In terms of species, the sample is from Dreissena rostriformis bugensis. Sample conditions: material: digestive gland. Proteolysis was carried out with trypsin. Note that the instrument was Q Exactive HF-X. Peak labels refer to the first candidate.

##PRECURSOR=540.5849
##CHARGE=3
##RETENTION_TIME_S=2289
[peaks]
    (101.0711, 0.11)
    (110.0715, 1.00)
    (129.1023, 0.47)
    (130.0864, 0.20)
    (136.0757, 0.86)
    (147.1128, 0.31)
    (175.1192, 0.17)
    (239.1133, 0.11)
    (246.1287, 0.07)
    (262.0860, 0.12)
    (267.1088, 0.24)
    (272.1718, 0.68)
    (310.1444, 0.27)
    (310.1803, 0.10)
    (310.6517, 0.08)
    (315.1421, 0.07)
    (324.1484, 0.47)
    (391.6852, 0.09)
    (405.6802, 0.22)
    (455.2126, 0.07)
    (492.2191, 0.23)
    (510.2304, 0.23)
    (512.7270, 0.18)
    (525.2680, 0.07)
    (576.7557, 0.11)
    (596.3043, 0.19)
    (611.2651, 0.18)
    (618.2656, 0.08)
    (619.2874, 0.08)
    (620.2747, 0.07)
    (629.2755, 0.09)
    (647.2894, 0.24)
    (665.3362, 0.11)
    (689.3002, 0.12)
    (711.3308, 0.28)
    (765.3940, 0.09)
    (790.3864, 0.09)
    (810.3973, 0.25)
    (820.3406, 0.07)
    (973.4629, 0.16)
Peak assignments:
| m/z | ion |
|---|---|
| 110.0715 | immonium H |
| 136.0757 | immonium Y |
| 324.1484 | b_6(2+) |
| 129.1023 | y_1-H2O |
| 147.1128 | y_1 |
| 711.3308 | y_7 |
| 810.3973 | y_8 |
| 647.2894 | b_6 |
| 267.1088 | b_2 |
| 510.2304 | b_5 |
| 492.2191 | b_5-H2O |
| 405.6802 | b_7(2+) |
| 130.0864 | y_1-NH3 |
| 596.3043 | y_6 |
| 512.7270 | b_9(2+) |
| 611.2651 | b_12-H2O(2+) |
| 973.4629 | y_9 |
| 576.7557 | b_11(2+) |
| 239.1133 | a_2 |
| 629.2755 | b_6-H2O |
| 525.2680 | y_5 |
| 315.1421 | b_6-H2O(2+) |
| 455.2126 | b_8(2+) |
| 620.2747 | b_12(2+) |
Possible sequences:
* HEAATHYVDAGSAYK (99%)
Modified residues: none; Monoisotopic mass: 1618.7376 Da; Error: -2.9 ppm; Intensity explained: 73%; Cleavages seen: 10 of 14; Source protein: Alpha-soluble NSF attachment protein (DPMN_101682, A0A9D4R8J9); Location: 77-91; Measured neutral mass: 1618.733 Da; Order not fixed by the main ion series: H1-E2, A3-T5, A13-Y14